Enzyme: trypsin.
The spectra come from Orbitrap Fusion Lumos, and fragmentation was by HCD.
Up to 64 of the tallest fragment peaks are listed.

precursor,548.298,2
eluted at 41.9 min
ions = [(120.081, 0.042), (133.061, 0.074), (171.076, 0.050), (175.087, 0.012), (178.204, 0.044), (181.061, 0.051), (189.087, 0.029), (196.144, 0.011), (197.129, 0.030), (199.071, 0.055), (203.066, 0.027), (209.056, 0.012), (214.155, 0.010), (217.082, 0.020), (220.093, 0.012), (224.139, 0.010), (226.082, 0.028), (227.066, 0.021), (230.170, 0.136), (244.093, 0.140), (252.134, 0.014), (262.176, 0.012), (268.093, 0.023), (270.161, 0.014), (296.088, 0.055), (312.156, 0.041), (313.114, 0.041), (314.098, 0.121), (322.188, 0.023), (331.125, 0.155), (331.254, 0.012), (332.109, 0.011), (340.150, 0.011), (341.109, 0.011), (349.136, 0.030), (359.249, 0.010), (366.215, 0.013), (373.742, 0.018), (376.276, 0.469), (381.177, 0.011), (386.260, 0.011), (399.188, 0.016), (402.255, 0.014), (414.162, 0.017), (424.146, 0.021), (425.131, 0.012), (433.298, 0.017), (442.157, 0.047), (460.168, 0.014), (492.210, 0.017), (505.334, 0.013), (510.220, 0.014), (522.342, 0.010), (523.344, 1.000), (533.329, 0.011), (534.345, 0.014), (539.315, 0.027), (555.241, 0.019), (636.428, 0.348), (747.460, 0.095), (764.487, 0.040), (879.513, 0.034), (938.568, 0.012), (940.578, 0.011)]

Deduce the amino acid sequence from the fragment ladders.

Precursor (2+) at m/z 548.298: neutral mass 1094.581 Da.

Take water plus a proton (19.018) as the start and read the y series from the C-terminus:
y1 376.276: +357.258 = K(+229.16)
y2 523.344: +147.068 = F
y3 636.428: +113.084 = L/I
y4 764.487: +128.059 = Q
y5 879.513: +115.026 = D
Intact peptide (MH+) less the final y ion: 216.08 = a gap (could be D + T, or E + S, in either order)

With a proton (1.007) as the starting point, the b ladder from the N-terminus reads:
b2 217.082: +216.075 = a gap (could be D + T, or E + S, in either order)
b3 332.109: +115.027 = D
b4 460.168: +128.059 = Q
Remainder from the last b ion to MH+ minus water: 617.41 = a stretch that the mass alone does not identify

These steps get as far as <216.075>DQLFK(+229.16), leaving the gaps open. Leu and Ile weigh the same, so both are written L.

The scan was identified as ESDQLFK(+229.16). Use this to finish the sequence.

The gap of 216.075 is ES, calculated 216.075.
Its calculated mass is 1094.581 Da, and the precursor gives 1094.581.

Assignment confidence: 98%
Peak identities: 120.08 (F immonium) | 189.09 (a2) | 199.07 (b2-H2O) | 203.07 (internal-SD) | 217.08 (b2) | 230.17 (tag ion) | 244.09 (internal-DQ) | 313.11 (internal-SDQ-H2O) | 314.10 (b3-H2O) | 331.13 (internal-SDQ) | 332.11 (b3) | 359.25 (y1-NH3) | 376.28 (y1) | 442.16 (b4-H2O) | 460.17 (b4) | 505.33 (y2-H2O) | 523.34 (y2) | 555.24 (b5-H2O) | 636.43 (y3) | 747.46 (y4-NH3) | 764.49 (y4) | 879.51 (y5)